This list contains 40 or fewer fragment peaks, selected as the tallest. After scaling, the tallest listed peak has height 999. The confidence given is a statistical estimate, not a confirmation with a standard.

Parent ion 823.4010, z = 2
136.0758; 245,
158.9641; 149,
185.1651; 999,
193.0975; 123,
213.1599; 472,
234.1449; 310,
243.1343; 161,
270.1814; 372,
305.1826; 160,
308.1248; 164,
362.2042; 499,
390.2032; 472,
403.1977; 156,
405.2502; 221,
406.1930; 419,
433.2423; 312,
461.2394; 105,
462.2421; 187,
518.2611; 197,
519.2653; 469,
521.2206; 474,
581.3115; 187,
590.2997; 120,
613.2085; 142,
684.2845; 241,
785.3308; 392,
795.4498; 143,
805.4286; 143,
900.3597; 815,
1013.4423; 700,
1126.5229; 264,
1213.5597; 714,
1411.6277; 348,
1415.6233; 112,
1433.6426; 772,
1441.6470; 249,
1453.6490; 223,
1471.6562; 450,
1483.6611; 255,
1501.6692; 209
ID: LVGYSLIDTYN[+0.9840]GDSK (0.99)
Modified residues: deamidation on N11
Matched intensity: 61%
Order not shown by the fragments: L1-V2, G12-D13, S14-K15
Peak assignments: y2 = 234.1449 | y4 = 406.1930 | y5 = 521.2206 | y6 = 684.2845 | y7 = 785.3308 | y8 = 900.3597 | y9 = 1013.4423 | y10 = 1126.5229 | y11 = 1213.5597 | y13 = 1433.6426 | b2 = 213.1599 | b3 = 270.1814 | b4 = 433.2423 | y13-18 = 1415.6233 | a2 = 185.1651 | a4 = 405.2502 | int. GYS = 308.1248 | Imm-Y = 136.0758

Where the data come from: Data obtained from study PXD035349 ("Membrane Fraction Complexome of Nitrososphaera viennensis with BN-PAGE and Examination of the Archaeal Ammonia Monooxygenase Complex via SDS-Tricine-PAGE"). Species: Nitrososphaera viennensis EN76. Experimental condition: strain: EN76; material: membrane fraction; medium: freshwater medium with ammonium chloride and pyruvate; setting: continuous bioreactor culture; extract: n-dodecyl-beta-D-maltoside solubilised membrane proteins, gel bands. Digestion protease: trypsin. Measurements were performed with Q Exactive HF as the instrument. Note that fragments of known charge are reported as if singly charged.